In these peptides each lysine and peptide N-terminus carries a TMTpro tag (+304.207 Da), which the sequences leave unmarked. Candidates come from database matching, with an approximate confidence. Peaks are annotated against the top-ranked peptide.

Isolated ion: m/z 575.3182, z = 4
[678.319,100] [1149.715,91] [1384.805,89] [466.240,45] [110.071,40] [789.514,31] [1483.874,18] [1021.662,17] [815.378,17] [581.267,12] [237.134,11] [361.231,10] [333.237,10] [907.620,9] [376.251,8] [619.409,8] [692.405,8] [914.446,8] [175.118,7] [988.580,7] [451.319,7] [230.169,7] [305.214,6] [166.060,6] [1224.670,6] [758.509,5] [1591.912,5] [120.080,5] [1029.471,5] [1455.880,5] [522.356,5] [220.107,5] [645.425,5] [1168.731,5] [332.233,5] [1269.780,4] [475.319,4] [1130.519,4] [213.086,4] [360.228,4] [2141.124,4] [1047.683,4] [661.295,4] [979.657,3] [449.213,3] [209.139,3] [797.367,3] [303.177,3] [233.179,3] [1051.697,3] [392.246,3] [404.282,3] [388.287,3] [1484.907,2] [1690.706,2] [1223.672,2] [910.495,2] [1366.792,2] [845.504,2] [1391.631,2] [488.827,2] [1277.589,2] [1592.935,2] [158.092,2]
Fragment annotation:
175.118: y1 +R
303.177: y3 +GA
466.240: y4 +Y
581.267: y5 +D
678.319: y6 +P
815.378: y7 +H
914.446: y8 +V
1029.471: y9 +D
1130.519: y10 +T
1277.589: y11 +F
1391.631: y12 +N
376.251: b1 +A
475.319: b2 +V
907.620: b3 +K
1021.662: b4 +N
1168.731: b5 +F
1269.780: b6 +T
1384.805: b7 +D
1483.874: b8 +V
158.092: y1-17
449.213: y4-17
661.295: y6-17
797.367: y7-18
1366.792: b7-18
1455.880: a8
209.139: int VH-28
213.086: int PD
237.134: int VH
110.071: imm(H)
120.080: imm(F)
305.214: intact tag
Call: AVKNFTDVHPDYGAR 0.99
PTMs: only the fixed ones; Chemical formula: C91[13C]14H162N24[15N]4O29; Precursor error: +1.0 ppm; Explained intensity: 63%; Cleavages seen: 13 of 14; Protein's organism: Mus musculus; Precursor neutral mass: 2297.244 Da; Residues the ladder does not order: G13-A14

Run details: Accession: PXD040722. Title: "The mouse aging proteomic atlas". The sample is from Mus musculus. Proteolytic enzyme: trypsin. These spectra were measured on Orbitrap Fusion Lumos.